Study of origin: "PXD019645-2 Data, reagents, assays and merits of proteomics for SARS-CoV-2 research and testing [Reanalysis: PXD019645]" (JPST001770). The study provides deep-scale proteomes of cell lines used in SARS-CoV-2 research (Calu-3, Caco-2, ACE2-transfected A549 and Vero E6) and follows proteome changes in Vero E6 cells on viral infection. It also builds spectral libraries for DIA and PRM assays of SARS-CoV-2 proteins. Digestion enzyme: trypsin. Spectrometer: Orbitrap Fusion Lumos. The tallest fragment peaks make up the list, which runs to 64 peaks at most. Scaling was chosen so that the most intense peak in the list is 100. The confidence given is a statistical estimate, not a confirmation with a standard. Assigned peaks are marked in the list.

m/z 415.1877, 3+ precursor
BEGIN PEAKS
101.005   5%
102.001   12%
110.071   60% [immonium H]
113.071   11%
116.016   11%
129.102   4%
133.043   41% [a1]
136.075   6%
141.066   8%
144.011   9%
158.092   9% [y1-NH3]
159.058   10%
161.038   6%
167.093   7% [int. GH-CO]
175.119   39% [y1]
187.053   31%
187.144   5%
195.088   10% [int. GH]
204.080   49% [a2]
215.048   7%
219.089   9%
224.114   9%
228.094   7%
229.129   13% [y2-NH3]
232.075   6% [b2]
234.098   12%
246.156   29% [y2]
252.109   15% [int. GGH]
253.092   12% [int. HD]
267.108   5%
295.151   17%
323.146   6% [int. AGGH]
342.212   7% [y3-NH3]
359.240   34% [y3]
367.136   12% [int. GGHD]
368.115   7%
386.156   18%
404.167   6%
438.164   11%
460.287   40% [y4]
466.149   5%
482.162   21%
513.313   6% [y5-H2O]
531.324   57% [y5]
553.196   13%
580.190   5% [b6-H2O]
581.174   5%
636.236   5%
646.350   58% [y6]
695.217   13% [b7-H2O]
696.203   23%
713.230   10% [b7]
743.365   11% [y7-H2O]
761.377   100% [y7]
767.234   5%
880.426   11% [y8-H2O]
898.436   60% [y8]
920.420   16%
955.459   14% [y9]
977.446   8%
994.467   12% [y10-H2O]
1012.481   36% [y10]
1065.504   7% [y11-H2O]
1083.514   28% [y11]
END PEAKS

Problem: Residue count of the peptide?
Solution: Its length is 12 residues.

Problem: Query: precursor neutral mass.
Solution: 1242.541 Da. Working: subtract the proton mass 1.00728 from the m/z, then multiply by 3.

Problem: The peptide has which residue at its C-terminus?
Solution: R (arginine).

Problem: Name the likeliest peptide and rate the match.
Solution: C(cam)AGGHDDATLAR (prob. 99%)

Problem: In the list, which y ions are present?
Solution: y1, y2, y3, y4, y5, y6, y7, y8, y9, y10 and y11.

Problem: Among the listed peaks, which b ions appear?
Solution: b2 and b7.

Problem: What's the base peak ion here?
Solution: You are looking at y7 at m/z 761.377, which corresponds to the last 7 residues (DDATLAR), charge 1+.